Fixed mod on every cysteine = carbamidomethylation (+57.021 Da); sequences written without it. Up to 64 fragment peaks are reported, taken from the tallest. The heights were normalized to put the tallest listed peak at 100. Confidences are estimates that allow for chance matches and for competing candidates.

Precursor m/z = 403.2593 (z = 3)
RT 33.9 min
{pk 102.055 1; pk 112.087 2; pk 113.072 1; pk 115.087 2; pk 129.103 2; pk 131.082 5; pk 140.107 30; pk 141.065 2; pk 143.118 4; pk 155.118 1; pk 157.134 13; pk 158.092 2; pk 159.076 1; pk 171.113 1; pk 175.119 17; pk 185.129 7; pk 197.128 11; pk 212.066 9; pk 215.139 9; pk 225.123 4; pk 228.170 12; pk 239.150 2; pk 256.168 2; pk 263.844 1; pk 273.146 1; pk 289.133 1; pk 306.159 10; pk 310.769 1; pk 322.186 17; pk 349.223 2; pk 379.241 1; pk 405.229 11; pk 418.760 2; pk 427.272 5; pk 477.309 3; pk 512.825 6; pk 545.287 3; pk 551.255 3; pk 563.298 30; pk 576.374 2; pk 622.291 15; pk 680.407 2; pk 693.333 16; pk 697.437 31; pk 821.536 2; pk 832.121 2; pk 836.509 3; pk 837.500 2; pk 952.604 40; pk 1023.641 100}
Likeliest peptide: K(+56.03)AVRPQK(+56.03)LR
Confidence: 0.60
Could also be: (+56.03)-KAVRPQK(+56.03)LR (confidence 0.30)
Positional isomers that this scan does not fully resolve.
From protein: Large ribosomal subunit protein eL6B (RPL6B, P05739); Position in protein: 23-31; Neutral mass: 1206.756 Da
What each peak is (top candidate): 112.087 imm R-17, 143.118 int(AV-28), 157.134 a1, 158.092 y1-17, 171.113 int(AV), 175.119 y1, 228.170 a2, 256.168 b2, 349.223 y5^2, 418.760 y6-17^2, 427.272 y6^2, 680.407 y5-17, 697.437 y5, 836.509 y6-17, 952.604 y7, 1023.641 y8

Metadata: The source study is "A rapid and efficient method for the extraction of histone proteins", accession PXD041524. Source organism: Saccharomyces cerevisiae. Enzyme used for proteolysis: trypsin. Instrument used: Q Exactive HF.